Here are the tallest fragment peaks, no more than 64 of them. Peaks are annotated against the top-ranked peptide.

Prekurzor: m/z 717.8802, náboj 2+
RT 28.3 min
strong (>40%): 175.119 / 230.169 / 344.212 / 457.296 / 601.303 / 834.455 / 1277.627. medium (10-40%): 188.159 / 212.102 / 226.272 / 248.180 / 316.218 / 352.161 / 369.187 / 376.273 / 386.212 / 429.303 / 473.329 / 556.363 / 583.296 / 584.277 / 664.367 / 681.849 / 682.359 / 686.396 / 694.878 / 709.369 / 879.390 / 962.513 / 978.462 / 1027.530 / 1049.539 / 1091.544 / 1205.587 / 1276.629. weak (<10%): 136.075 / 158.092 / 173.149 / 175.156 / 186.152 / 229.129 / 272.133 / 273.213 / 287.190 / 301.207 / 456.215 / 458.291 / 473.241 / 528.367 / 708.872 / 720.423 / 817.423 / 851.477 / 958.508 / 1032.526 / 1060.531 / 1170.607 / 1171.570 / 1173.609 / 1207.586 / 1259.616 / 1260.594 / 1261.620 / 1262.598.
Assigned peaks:
| m/z | ion |
|---|---|
| 136.075 | immonium Y |
| 158.092 | y1-NH3 |
| 175.119 | y1 |
| 212.102 | int PN |
| 230.169 | cleaved tag |
| 272.133 | y2-NH3 |
| 316.218 | a1 |
| 344.212 | b1 |
| 369.187 | y3-NH3 |
| 386.212 | y3 |
| 429.303 | a2 |
| 456.215 | y4-NH3 |
| 457.296 | b2 |
| 473.241 | y4 |
| 528.367 | a3 |
| 556.363 | b3 |
| 583.296 | y5-H2O |
| 584.277 | y5-NH3 |
| 601.303 | y5 |
| 708.872 | precursor-H2O^2 |
| 709.369 | precursor-NH3^2 |
| 817.423 | b5-NH3 |
| 834.455 | b5 |
| 879.390 | y7 |
| 962.513 | b6 |
| 978.462 | y8 |
| 1032.526 | b7-NH3 |
| 1049.539 | b7 |
| 1091.544 | y9 |
Proposed sequence: [TMT6plex]-NLVYDQSPNR
P(correct): 0.99
Chemical formula: C59[13C]4H100N17[15N]O20
Monoisotopic mass: 1433.7466 Da
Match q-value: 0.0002
Species: Homo sapiens
Observed mass: 1433.746 Da
Residues the ladder does not order: Y4-D5, P8-N9

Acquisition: The specimen is from Homo sapiens. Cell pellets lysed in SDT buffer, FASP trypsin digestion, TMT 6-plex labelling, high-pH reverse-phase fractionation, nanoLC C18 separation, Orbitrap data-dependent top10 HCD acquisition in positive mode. Proteins were subjected to digestion with trypsin. Fragmentation: HCD; instrument: Orbitrap Fusion.